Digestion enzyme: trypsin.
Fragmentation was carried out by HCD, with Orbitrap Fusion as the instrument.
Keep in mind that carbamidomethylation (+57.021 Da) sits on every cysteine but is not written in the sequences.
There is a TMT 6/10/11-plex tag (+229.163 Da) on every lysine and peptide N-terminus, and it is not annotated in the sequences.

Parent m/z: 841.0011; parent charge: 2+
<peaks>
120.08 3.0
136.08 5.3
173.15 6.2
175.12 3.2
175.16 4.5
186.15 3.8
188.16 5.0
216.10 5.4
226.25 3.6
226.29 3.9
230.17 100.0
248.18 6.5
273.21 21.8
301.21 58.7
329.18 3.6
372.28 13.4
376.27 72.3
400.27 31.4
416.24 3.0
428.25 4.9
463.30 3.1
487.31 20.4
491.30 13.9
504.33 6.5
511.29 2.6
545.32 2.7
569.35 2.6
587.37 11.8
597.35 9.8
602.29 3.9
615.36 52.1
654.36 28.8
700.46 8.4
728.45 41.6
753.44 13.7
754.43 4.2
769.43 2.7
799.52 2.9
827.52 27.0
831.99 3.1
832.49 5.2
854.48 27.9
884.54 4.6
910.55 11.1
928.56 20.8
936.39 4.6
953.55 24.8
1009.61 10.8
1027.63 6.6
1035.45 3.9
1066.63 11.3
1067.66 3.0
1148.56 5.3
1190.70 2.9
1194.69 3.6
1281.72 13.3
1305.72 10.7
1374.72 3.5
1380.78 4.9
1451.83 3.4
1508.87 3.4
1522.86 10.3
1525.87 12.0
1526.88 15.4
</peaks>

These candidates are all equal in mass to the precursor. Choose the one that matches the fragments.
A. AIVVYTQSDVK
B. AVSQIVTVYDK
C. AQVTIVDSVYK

Answer: B
Count of matched b and y ions: 4 for A, 20 for B and 4 for C.

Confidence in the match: 99%
Matched peaks: 136.08 [immonium Y]; 216.10 [int. SQ]; 230.17 [tag ion]; 273.21 [a_1]; 301.21 [b_1]; 329.18 [int. SQI]; 372.28 [a_2]; 376.27 [y_1]; 400.27 [b_2]; 428.25 [int. VSQI]; 487.31 [b_3]; 491.30 [y_2]; 587.37 [a_4]; 597.35 [b_4-H2O]; 615.36 [b_4]; 654.36 [y_3]; 728.45 [b_5]; 753.44 [y_4]; 799.52 [a_6]; 827.52 [b_6]; 831.99 [precursor-H2O^2]; 832.49 [precursor-NH3^2]; 854.48 [y_5]; 910.55 [b_7-H2O]; 928.56 [b_7]; 953.55 [y_6]; 1009.61 [b_8-H2O]; 1027.63 [b_8]; 1066.63 [y_7]; 1190.70 [b_9]; 1194.69 [y_8]; 1281.72 [y_9]; 1305.72 [b_10]; 1380.78 [y_10]